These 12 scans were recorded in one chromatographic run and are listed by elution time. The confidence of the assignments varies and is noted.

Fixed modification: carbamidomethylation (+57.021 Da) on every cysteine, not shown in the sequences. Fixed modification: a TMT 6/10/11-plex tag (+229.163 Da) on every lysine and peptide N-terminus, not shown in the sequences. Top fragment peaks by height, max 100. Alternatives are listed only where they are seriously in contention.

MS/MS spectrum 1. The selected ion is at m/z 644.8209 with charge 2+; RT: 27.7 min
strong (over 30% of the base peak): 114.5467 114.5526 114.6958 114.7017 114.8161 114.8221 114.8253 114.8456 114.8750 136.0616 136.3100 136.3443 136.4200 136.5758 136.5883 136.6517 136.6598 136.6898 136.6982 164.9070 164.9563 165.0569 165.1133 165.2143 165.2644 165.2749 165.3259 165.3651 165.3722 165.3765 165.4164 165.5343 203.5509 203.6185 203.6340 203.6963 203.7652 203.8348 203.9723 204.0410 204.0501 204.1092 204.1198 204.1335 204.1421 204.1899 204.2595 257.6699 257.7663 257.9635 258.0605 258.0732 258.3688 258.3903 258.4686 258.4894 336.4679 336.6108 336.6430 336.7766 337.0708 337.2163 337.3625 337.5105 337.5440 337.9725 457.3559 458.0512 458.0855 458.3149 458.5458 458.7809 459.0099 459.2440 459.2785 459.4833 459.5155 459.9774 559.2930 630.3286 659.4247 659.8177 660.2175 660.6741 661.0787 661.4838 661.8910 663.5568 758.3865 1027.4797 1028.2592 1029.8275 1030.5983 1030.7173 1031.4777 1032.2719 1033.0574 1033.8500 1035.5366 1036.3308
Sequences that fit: no confident match

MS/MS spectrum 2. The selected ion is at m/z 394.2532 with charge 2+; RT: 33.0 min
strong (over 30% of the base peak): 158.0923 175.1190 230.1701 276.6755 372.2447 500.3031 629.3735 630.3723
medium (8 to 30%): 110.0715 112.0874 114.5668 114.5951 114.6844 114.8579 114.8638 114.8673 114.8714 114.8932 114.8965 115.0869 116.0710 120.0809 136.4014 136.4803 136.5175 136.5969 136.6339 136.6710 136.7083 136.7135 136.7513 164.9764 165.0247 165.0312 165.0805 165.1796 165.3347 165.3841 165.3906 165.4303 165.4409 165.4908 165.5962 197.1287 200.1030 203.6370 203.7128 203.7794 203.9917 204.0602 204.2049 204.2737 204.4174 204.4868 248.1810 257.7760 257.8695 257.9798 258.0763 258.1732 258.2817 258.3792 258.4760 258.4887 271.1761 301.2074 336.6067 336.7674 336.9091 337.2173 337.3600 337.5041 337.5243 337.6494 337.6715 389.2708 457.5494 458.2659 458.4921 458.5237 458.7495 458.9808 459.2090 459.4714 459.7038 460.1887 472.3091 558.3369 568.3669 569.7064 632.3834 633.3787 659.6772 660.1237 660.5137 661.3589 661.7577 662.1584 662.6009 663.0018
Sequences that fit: unidentified

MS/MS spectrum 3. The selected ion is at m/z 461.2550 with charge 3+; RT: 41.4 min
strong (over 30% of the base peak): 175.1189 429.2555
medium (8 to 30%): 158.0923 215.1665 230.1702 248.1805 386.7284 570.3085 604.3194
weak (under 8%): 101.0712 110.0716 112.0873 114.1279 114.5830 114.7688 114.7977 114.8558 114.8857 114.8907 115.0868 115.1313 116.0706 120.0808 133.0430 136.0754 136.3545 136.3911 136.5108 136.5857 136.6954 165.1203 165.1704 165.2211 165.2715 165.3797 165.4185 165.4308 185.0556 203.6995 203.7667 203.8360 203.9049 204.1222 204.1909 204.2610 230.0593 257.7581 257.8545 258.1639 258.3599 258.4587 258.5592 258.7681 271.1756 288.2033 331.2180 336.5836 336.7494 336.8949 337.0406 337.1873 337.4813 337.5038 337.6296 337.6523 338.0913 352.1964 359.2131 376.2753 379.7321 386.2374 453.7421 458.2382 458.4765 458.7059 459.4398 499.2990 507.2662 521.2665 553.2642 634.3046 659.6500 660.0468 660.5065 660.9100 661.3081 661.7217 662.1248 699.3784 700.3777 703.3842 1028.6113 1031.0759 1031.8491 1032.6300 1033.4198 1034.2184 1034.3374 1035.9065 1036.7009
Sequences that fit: unidentified

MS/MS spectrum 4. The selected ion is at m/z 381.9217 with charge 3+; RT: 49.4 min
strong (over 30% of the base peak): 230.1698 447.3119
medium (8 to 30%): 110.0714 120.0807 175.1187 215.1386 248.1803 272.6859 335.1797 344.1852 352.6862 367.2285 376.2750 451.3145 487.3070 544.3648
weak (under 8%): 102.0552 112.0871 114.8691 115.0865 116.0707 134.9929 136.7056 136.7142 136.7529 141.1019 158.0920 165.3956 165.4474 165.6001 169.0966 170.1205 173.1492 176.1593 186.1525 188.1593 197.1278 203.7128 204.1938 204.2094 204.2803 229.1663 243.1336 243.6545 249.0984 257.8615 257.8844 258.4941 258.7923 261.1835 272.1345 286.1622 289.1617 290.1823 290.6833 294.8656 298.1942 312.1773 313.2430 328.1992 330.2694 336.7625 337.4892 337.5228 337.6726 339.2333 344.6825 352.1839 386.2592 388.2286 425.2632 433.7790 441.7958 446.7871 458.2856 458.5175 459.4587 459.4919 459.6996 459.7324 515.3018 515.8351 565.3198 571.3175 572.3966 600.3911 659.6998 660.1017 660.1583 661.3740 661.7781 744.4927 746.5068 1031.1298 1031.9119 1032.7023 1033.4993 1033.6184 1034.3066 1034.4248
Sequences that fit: no reliable match

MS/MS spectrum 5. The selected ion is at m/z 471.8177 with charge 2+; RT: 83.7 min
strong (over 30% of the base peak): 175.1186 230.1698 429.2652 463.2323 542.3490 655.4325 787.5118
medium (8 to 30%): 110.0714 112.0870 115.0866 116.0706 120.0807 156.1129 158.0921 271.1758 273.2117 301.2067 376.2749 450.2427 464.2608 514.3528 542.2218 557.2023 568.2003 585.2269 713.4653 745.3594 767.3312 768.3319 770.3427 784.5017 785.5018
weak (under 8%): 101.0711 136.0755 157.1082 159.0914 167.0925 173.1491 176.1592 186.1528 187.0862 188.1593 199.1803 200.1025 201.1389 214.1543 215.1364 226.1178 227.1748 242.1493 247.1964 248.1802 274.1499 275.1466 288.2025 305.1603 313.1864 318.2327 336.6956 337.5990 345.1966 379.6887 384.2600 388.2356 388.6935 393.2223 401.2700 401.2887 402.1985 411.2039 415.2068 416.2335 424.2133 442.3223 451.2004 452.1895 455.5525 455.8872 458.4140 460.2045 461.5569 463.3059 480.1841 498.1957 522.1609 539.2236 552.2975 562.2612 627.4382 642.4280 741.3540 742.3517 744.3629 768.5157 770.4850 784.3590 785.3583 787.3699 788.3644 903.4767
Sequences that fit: none found

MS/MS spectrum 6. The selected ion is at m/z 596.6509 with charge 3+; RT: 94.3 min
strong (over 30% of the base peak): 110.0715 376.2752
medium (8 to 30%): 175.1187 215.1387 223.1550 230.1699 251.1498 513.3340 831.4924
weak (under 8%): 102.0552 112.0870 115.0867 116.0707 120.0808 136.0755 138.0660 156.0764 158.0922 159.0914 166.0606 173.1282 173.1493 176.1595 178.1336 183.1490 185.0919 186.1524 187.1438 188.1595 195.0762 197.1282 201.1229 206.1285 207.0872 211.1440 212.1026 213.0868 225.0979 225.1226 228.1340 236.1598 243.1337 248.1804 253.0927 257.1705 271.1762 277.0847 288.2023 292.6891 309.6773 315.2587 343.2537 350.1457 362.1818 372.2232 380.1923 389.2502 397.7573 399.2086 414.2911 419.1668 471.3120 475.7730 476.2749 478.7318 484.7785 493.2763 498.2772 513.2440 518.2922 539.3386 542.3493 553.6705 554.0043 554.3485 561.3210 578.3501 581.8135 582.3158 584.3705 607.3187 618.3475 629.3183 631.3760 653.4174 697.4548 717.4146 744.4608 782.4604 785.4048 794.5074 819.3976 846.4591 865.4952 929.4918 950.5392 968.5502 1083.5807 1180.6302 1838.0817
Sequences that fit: unidentified
Some peaks fit a peptide that may have been co-isolated: LQM[Oxidation]VEM[Oxidation]PLAHK, charge 3, m/z 596.34; its peaks: y_1 376.2752, b_2 471.3120, y_2 513.3340, y_3 584.3705, b_3 618.3475, y_4 697.4548, b_4 717.4146, y_5 794.5074, b_5 846.4591

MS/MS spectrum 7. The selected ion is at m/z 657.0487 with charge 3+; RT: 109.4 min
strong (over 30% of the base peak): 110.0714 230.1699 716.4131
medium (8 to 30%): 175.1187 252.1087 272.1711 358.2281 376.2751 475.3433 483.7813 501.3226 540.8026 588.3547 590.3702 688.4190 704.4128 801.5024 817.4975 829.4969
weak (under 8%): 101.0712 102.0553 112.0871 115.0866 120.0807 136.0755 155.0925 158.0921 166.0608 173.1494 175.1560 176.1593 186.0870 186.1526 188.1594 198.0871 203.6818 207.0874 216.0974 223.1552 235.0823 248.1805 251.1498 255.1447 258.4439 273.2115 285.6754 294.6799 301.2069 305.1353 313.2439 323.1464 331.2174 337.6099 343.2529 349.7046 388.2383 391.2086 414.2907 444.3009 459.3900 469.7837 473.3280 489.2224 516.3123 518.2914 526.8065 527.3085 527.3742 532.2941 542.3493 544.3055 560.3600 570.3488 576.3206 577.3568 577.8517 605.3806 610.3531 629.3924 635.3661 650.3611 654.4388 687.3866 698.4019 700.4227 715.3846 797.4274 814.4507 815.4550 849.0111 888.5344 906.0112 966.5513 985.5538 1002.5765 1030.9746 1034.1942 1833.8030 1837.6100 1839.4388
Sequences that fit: no peptide assigned

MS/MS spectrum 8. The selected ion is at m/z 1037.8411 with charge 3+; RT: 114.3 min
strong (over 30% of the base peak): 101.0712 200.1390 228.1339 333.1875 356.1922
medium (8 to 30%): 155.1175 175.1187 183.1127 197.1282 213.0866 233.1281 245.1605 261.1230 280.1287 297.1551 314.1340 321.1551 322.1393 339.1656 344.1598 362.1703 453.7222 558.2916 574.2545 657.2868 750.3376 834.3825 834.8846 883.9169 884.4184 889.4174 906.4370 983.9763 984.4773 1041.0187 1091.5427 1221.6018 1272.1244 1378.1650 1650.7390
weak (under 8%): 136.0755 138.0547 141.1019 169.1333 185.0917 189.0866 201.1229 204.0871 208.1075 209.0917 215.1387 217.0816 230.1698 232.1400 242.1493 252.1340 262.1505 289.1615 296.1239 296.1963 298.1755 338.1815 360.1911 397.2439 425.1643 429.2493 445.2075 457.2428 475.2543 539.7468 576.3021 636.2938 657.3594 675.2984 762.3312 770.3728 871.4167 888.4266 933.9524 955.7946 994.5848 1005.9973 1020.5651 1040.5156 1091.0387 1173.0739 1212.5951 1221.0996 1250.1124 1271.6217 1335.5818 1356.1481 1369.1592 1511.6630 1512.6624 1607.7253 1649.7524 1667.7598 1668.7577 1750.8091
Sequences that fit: unknown

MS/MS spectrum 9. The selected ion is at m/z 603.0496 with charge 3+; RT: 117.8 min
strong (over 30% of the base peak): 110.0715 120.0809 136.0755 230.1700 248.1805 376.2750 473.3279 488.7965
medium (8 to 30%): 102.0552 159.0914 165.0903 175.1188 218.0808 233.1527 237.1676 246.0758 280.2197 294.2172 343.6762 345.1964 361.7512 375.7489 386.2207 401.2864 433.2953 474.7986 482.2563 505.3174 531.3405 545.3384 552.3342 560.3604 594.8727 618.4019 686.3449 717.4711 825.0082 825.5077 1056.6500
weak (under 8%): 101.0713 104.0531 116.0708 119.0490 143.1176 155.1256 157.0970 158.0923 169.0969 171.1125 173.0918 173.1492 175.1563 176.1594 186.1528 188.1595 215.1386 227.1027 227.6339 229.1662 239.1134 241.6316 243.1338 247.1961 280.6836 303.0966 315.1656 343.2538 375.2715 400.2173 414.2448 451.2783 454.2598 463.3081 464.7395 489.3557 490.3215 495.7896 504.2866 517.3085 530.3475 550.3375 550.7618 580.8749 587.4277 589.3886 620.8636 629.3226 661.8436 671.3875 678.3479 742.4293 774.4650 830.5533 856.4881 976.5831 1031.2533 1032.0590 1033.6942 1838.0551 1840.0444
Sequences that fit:
- KYPELVLEK as its M+1 isotope	good
Explained intensity: 38%
Ions assigned: [(376.2750, "y_1"), (505.3174, "y_2"), (618.4019, "y_3"), (717.4711, "y_4"), (830.5533, "y_5"), (1056.6500, "y_7"), (587.4277, "b_1"), (294.2172, "b_1^2+"), (375.7489, "b_2^2+"), (976.5831, "b_4"), (488.7965, "b_4^2+"), (545.3384, "b_5^2+"), (594.8727, "b_6^2+"), (552.3342, "internal PELVL"), (102.0552, "Imm-E"), (136.0755, "Imm-Y"), (230.1700, "intact tag")]

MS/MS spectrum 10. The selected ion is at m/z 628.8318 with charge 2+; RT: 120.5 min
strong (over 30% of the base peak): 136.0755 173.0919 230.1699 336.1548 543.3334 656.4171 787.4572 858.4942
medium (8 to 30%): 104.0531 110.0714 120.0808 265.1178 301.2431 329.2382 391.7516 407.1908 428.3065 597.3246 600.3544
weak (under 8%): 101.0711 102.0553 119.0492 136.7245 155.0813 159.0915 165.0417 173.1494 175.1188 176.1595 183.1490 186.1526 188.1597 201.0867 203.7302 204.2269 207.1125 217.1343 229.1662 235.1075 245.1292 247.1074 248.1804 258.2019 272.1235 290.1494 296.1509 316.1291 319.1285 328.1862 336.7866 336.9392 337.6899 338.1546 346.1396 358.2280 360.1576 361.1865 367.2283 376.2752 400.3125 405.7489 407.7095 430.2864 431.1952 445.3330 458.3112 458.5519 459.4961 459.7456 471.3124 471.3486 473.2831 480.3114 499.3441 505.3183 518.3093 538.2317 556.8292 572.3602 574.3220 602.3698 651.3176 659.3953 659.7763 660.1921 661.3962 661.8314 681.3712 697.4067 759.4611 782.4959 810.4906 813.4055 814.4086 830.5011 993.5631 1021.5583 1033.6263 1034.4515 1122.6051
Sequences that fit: unknown

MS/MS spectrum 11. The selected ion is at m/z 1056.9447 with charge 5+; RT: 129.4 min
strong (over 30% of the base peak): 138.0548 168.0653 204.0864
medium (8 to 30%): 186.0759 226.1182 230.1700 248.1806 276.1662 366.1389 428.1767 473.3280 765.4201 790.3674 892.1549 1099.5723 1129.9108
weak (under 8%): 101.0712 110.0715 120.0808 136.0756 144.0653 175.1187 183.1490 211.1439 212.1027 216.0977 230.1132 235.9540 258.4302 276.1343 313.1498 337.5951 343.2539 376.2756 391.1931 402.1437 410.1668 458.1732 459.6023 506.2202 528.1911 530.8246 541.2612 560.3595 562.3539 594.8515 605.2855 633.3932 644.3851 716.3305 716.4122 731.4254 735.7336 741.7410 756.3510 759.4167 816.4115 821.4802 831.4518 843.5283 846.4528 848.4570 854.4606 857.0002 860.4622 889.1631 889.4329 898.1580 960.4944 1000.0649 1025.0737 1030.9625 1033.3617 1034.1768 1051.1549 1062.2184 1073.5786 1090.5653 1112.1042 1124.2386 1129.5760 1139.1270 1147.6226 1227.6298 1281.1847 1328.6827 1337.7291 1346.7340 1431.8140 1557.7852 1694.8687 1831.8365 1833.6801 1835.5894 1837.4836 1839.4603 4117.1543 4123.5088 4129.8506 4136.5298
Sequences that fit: no confident match

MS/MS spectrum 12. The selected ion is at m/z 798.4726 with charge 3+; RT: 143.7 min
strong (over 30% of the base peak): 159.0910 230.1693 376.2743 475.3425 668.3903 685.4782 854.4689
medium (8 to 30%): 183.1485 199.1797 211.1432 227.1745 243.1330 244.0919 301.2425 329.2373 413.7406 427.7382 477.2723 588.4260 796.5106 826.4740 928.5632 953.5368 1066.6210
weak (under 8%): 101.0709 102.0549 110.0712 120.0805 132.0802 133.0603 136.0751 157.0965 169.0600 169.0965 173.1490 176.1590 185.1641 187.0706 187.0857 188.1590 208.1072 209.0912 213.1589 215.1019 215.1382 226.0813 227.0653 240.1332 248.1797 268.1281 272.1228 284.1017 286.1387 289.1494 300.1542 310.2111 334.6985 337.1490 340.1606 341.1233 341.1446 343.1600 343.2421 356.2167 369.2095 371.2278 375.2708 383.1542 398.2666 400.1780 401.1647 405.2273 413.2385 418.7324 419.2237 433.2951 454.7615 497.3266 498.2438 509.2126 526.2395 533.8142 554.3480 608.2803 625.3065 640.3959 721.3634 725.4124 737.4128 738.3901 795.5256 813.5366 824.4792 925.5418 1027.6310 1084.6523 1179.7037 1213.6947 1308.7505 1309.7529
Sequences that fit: no peptide assigned

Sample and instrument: This sample is of Mus musculus origin. Sample details: material: primary lung fibroblasts; tmt channels: control, hypoosmotic, hyperosmotic, low temperature, high temperature (duplicates) mixed in one run. The proteins were cleaved with trypsin. Measured on Q Exactive (HCD).